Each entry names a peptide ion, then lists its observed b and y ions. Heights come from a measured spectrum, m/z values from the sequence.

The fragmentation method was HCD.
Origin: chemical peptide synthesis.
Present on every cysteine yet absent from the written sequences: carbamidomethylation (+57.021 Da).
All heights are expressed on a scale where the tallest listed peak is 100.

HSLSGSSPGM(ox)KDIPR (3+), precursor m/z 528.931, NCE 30
    175.119=15 y1
    225.098=100 b2
    272.172=33 y2
    314.692=8 y5²⁺
    338.182=12 b3
    377.180=4 b8²⁺
    385.256=68 y3
    388.210=12 y6²⁺
    416.721=6 y7²⁺
    425.214=8 b4
    465.247=85 y8²⁺
    482.236=12 b5
    500.283=55 y4
    508.763=20 y9²⁺
    552.279=15 y10²⁺
    569.268=23 b6
    580.790=23 y11²⁺
    600.769=18 b12²⁺
    624.306=58 y12²⁺
    628.378=36 y5
    656.300=42 b7
    657.311=17 b13²⁺
    680.848=48 y13²⁺
    724.364=85 y14²⁺
    810.374=19 b9
    832.435=21 y7
    929.487=35 y8
    1016.519=6 y9
    1160.573=6 y11
    1247.605=4 y12

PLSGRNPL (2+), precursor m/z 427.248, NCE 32
    132.102=2 y1
    211.144=9 b2
    229.155=9 y2
    298.176=2 b3
    313.174=2 b6²⁺
    343.198=2 y3
    556.320=8 y5
    625.342=7 b6
    643.352=100 y6
    756.436=54 y7

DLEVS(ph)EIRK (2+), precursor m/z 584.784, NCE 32
    147.113=12 y1
    229.118=100 b2
    303.214=13 y2
    356.673=1 y5²⁺
    358.161=49 b3
    416.298=22 y3
    457.229=3 b4
    545.341=13 y4
    712.339=25 y5
    811.407=5 y6
    940.450=6 y7
    1022.455=1 b8

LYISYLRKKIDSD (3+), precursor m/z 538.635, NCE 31
    221.077=3 y2
    277.155=18 b2
    336.104=1 y3
    449.188=1 y4
    569.317=4 y9²⁺
    577.283=2 y5
    583.358=2 b9²⁺
    612.833=31 y10²⁺
    669.375=100 y11²⁺
    750.906=38 y12²⁺
    1224.658=2 y10

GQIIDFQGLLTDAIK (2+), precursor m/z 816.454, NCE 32
    147.113=15 y1
    186.087=100 b2
    260.197=4 y2
    299.171=54 b3
    331.234=13 y3
    412.255=5 b4
    446.261=8 y4
    527.282=2 b5
    547.309=15 y5
    553.316=2 y10²⁺
    660.393=14 y6
    674.351=7 b6
    773.477=5 y7
    802.409=1 b7
    830.498=32 y8
    958.557=13 y9
    1105.625=21 y10
    1220.652=42 y11
    1333.736=29 y12
    1446.820=8 y13

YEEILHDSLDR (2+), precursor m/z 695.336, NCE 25
    175.119=23 y1
    293.113=31 b2
    422.156=58 b3
    428.220=5 y7²⁺
    484.762=16 y8²⁺
    490.262=22 y4
    535.240=37 b4
    549.283=66 y9²⁺
    605.289=37 y5
    613.804=9 y10²⁺
    648.324=9 b5
    742.348=100 y6
    785.383=18 b6
    855.432=73 y7
    900.410=5 b7
    968.516=24 y8
    987.442=6 b8
    1097.559=34 y9
    1215.553=8 b10

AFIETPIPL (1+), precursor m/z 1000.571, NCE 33
    219.113=16 b2
    229.155=100 y2
    332.197=13 b3
    342.239=2 y3
    439.292=6 y4
    461.239=12 b4
    540.339=4 y5
    562.287=11 b5
    659.340=10 b6
    772.424=3 b7

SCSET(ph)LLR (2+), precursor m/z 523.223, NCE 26
    175.119=17 y1
    248.070=57 b2
    288.203=15 y2
    335.102=4 b3
    401.287=9 y3
    464.145=2 b4
    479.707=19 y7²⁺
    582.301=4 y4
    711.344=8 y5
    798.376=100 y6

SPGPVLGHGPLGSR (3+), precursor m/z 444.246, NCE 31
    175.119=6 y1
    185.092=34 b2
    242.114=15 b3
    262.151=1 y2
    265.158=11 y5²⁺
    293.669=5 y6²⁺
    319.172=20 y3
    362.198=32 y7²⁺
    390.709=23 y8²⁺
    432.257=15 y4
    438.235=6 b5
    447.251=48 y9²⁺
    496.785=24 y10²⁺
    529.309=41 y5
    545.312=47 y11²⁺
    573.823=100 y12²⁺
    586.331=92 y6
    608.340=2 b7
    622.349=6 y13²⁺
    723.390=26 y7
    780.411=68 y8
    893.495=33 y9
    992.564=8 y10

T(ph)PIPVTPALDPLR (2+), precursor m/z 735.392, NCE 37
    175.119=10 y1
    279.074=3 b2
    385.256=78 y3
    391.232=6 y7²⁺
    392.158=8 b3
    441.756=3 y8²⁺
    500.283=3 y4
    539.816=3 y10²⁺
    613.367=2 y5
    684.404=3 y6
    781.457=30 y7
    882.504=19 y8
    981.573=6 y9
    1078.625=100 y10
    1191.710=3 y11
    1288.762=1 y12

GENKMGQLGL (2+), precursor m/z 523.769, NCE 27
    132.102=57 y1
    187.071=43 b2
    189.123=100 y2
    301.114=8 b3
    302.207=32 y3
    373.169=10 b7²⁺
    429.209=12 b4
    429.711=5 b8²⁺
    430.266=3 y4
    430.737=2 y8²⁺
    458.221=6 b9²⁺
    560.250=15 b5
    617.271=10 b6
    618.328=11 y6
    745.330=78 b7
    746.423=13 y7
    858.414=50 b8
    860.466=68 y8
    915.435=37 b9

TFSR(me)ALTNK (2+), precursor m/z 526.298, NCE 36
    147.113=100 y1
    249.123=37 b2
    261.156=74 y2
    289.158=5 b5²⁺
    336.155=5 b3
    362.203=33 y3
    475.775=16 y8²⁺
    506.272=25 b4
    577.309=50 b5
    690.393=93 b6
    716.441=5 y6
    791.441=83 b7
    803.473=66 y7
    905.484=100 b8
    950.542=10 y8

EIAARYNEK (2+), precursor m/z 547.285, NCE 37
    147.113=100 y1
    243.134=11 b2
    276.155=5 y2
    390.198=4 y3
    426.222=9 y7²⁺
    482.764=4 y8²⁺
    541.309=4 b5
    553.262=4 y4
    709.363=6 y5
    780.400=18 y6
    818.416=11 b7
    851.437=85 y7
    947.458=16 b8